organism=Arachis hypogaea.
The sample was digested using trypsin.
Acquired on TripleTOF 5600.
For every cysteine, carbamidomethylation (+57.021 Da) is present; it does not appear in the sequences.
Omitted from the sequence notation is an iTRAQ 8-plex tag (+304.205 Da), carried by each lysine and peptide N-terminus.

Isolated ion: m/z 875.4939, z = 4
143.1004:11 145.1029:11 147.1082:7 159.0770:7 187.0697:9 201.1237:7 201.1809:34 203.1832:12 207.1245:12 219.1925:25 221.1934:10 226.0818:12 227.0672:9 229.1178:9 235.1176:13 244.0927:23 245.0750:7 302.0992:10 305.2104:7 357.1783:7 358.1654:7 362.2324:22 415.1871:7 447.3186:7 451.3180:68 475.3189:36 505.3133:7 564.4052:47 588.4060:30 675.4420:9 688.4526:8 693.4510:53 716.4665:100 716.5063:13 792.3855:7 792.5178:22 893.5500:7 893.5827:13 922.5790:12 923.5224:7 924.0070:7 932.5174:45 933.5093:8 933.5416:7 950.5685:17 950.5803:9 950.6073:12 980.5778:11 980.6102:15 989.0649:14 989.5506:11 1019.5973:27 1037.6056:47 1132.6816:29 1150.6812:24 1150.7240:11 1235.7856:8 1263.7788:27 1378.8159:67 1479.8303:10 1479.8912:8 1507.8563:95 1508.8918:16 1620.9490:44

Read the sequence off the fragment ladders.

At charge 4+, a precursor m/z of 875.4939 gives a neutral mass of 3497.946 Da.

The y ladder begins at 19.018 (water plus a proton) and is read from the C-terminus:
y1 451.3180: +432.3002 = K(+304.21)
y2 564.4052: +113.0872 = L/I
y3 693.4510: +129.0458 = E
y4 792.5178: +99.0668 = V
y5 893.5500: +101.0322 = T
y6 980.5778: +87.0278 = S
What is left from the last y ion to MH+: 2518.38 = an unresolved gap

We read the b series from the N-terminus, starting from a proton (1.007):
b1 362.2324: +361.2251 = G with the terminal +304.21
b2 475.3189: +113.0865 = L/I
b3 588.4060: +113.0871 = L/I
b4 716.4665: +128.0605 = Q
b6 950.5685: +234.1020 = possibly A + Y, or F + S, or H + P (order not shown)
b7 1037.6056: +87.0371 = S
b8 1150.6812: +113.0756 = L/I
b9 1263.7788: +113.0976 = L/I
b10 1378.8159: +115.0371 = D
b11 1507.8563: +129.0404 = E
b12 1620.9490: +113.0927 = L/I

Between the cleavages of b 1620.9490 and y 980.5778, by the precursor mass: 898.43 = an unresolved gap

Result: GLLQ[234.1020]SLLDEL[898.43]STVELK, incomplete where a mass is shown. Each L may be isoleucine.

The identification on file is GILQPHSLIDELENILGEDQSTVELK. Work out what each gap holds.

PH accounts for the 234.1020 gap (calc. 234.112).
ENILGEDQ accounts for the 898.43 gap (calc. 898.403).
Calculated mass 3497.908 Da; observed 3497.946 Da.

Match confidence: 99%
Ion assignments: internal-SL (201.1237), internal-EN-H2O (226.0818), internal-ID (229.1178), internal-EN (244.0927), internal-GED (302.0992), internal-LEN (357.1783), internal-IDE (358.1654), b(1) (362.2324), internal-LGED (415.1871), a(2) (447.3186), y(1) (451.3180), b(2) (475.3189), y(2) (564.4052), b(3) (588.4060), y(3)-H2O (675.4420), y(3) (693.4510), b(4) (716.4665), y(4) (792.5178), y(5) (893.5500), a(6) (922.5790), b(14)-H2O²⁺ (923.5224), b(14)-NH3²⁺ (924.0070), b(14)²⁺ (932.5174), b(6)-NH3 (933.5416), b(6) (950.5685), y(6) (980.5778), b(15)²⁺ (989.0649), b(7)-H2O (1019.5973), b(7) (1037.6056), b(8)-H2O (1132.6816), b(8) (1150.6812), a(9) (1235.7856), b(9) (1263.7788), b(10) (1378.8159), b(11) (1507.8563), b(12) (1620.9490)